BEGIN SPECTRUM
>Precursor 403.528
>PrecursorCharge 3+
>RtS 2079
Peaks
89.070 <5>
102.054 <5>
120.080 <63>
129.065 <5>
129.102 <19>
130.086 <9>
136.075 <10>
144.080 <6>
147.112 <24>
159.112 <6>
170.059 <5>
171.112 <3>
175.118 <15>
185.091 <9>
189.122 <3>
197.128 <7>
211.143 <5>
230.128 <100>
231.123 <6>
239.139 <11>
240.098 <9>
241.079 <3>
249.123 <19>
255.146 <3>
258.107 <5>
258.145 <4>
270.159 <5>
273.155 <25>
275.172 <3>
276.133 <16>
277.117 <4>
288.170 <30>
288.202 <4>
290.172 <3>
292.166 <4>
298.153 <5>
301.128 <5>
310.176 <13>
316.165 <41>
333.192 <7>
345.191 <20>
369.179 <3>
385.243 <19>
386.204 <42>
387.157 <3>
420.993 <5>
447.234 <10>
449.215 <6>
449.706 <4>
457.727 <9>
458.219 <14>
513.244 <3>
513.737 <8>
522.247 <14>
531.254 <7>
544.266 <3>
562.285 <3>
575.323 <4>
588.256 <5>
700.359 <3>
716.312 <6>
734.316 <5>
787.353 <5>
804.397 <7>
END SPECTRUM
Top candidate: FEQNDKHYK
Chance of being right: 0.99
Other contenders: -
Chemical formula: C54H77N15O17
Bonds covered: 7 of 8
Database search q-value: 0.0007
Observed mass: 1207.562 Da
Order taken from the database: N4-D5
Interpreted peaks:
mz,ion
120.080,imm F
288.170,y4 2+
147.112,y1
129.102,y1-H2O
249.123,a2
458.219,y7-NH3 2+
522.247,y8-H2O 2+
310.176,y2
447.234,y3
136.075,imm Y
457.727,y7-H2O 2+
130.086,y1-NH3
804.397,y6
531.254,y8 2+
102.054,imm E
277.117,b2
575.323,y4
292.166,y2-H2O

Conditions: Recorded for this sample: organism: Saccharomyces cerevisiae. Proteins were subjected to digestion with trypsin. Peptides were fragmented with HCD.